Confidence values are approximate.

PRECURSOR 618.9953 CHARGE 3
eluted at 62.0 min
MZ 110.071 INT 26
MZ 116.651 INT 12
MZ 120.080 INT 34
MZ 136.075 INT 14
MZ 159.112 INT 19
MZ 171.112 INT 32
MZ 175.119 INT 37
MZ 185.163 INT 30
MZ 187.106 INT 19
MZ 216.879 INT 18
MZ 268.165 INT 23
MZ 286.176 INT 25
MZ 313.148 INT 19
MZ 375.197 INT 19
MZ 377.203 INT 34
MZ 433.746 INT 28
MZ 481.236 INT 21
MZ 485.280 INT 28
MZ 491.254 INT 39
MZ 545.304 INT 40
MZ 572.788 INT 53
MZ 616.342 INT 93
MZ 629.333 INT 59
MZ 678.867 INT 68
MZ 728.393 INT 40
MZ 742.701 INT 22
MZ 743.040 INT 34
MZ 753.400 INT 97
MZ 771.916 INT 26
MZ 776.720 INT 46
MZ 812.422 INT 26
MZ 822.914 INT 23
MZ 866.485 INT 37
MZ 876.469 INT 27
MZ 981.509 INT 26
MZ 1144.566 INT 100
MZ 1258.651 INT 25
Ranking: {"GGPTSVVIYDIHALQER": 0.99}
PTMs: none; Chemical formula: C82H131N23O26; Error: +0.3 ppm; Intensity explained: 71%; Backbone bonds with an ion: 11 of 16; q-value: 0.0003; Measured neutral mass: 1853.964 Da; Residues the ladder does not order: G1-T4, L14-E16
Assigned peaks:
mz,ion
1144.566,y_9
753.400,y_6
616.342,y_5
678.867,y_11²⁺
629.333,y_10²⁺
572.788,y_9²⁺
545.304,y_4
728.393,y_12²⁺
491.254,y_8²⁺
175.119,y_1
866.485,y_7
377.203,y_6²⁺
433.746,y_7²⁺
981.509,y_8
771.916,y_13²⁺
110.071,Imm-H
286.176,internal SVV
268.165,internal SVV-H2O
481.236,b_6-H2O
313.148,b_4
159.112,internal SV-CO
187.106,internal SV
136.075,Imm-Y

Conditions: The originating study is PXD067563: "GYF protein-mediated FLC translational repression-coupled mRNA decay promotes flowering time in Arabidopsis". In terms of species, the sample is from Arabidopsis thaliana. The peptides come from proteins digested with trypsin. These are HCD spectra acquired on Orbitrap Eclipse.